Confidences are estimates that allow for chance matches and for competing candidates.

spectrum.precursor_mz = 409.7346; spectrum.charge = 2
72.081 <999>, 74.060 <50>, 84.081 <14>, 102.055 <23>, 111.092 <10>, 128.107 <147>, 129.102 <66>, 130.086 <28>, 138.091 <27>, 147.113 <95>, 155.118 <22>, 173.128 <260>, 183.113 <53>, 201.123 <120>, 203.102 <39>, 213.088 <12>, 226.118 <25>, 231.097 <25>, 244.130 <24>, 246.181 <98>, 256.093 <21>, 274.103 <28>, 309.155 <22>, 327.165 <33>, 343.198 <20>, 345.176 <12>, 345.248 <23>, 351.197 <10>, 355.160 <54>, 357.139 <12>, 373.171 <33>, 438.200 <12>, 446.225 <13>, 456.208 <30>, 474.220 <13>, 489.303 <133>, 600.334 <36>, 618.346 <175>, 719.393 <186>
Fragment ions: {"72.08": "immonium V", "74.06": "immonium T", "84.08": "immonium K-NH3", "102.06": "immonium E", "129.10": "y1-H2O", "130.09": "y1-NH3", "147.11": "y1", "173.13": "a2", "183.11": "b2-H2O", "201.12": "b2", "203.10": "int TE-CO", "213.09": "int TE-H2O", "226.12": "int GSV-H2O", "231.10": "int TE", "244.13": "int GSV", "246.18": "y2", "256.09": "int EGS-H2O", "274.10": "int EGS", "343.20": "int GSVV", "345.25": "y3", "351.20": "y7-H2O++", "373.17": "int EGSV", "446.23": "a5", "456.21": "b5-H2O", "474.22": "b5", "489.30": "y5", "600.33": "y6-H2O", "618.35": "y6", "719.39": "y7"}
Rank 1: VTEGSVVK
Chance of being right: 99%
PTMs: none
Chemical formula: C35H63N9O13
Share of listed intensity explained: 88%
Bond coverage: 6 of 7

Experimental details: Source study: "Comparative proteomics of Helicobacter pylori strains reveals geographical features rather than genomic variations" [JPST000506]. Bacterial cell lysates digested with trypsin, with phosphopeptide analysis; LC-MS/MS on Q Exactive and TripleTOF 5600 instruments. Experimental condition: organism: Helicobacter pylori. enzyme=trypsin.